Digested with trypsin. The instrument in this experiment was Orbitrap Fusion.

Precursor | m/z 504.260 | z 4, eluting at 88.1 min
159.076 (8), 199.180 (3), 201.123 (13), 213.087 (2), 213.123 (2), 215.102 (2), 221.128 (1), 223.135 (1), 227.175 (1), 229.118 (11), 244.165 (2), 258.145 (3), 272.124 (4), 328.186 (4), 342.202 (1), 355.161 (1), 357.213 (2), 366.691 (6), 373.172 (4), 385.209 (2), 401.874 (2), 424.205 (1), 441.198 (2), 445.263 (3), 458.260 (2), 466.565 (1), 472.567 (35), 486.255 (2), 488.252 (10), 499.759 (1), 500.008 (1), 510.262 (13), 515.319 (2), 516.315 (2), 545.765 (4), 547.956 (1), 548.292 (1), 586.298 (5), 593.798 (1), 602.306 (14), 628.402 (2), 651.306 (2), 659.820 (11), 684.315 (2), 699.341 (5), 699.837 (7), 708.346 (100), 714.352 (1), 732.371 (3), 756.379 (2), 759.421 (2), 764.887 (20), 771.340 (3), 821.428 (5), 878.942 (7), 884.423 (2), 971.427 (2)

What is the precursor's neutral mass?
The value is 2013.011 Da, the product of (m/z − 1.00728) and 4.

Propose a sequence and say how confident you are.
{"TGVDILPDLDKDATDRNR": "99%"}

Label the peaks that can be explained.
159.08 is b2, 199.18 is internal IL-28, 201.12 is internal DI-28, 213.09 is internal PD, 215.10 is internal VD, 223.14 is y3(2+), 227.18 is internal IL, 229.12 is internal DI, 258.15 is b3, 272.12 is internal GVD, 328.19 is internal VDI, 342.20 is internal DIL, 355.16 is b4-18, 357.21 is internal LDK, 366.69 is y6(2+), 373.17 is b4, 385.21 is internal GVDI, 401.87 is y10(3+), 424.21 is y7(2+), 441.20 is internal PDLD, 445.26 is y3, 458.26 is a5, 472.57 is y12(3+), 486.26 is b5, 488.25 is y8(2+), 499.76 is precursor-18(4+), 500.01 is precursor-17(4+), 510.26 is y13(3+), 545.77 is y9(2+), 547.96 is y14(3+), 548.29 is y14(3+)+i, 586.30 is y15(3+), 593.80 is y10-17(2+), 602.31 is y10(2+), 651.31 is y11-17(2+), 659.82 is y11(2+), 684.32 is internal PDLDKD, 699.34 is y12-18(2+), 699.84 is y12-17(2+), 708.35 is y12(2+), 732.37 is y6, 756.38 is y13-17(2+), 764.89 is y13(2+), 821.43 is y14(2+), 878.94 is y15(2+)

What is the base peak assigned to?
It is y12(2+) at m/z 708.346: the last 12 residues (PDLDKDATDRNR), charge 2+.

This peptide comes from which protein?
Glutamine synthetase (ABID13_004018, A0AA41FC75, Enterocloster citroniae), residues 426 to 443; number of other genes with the same peptide: 1.

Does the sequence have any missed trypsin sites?
2 missed: after K11 and R16.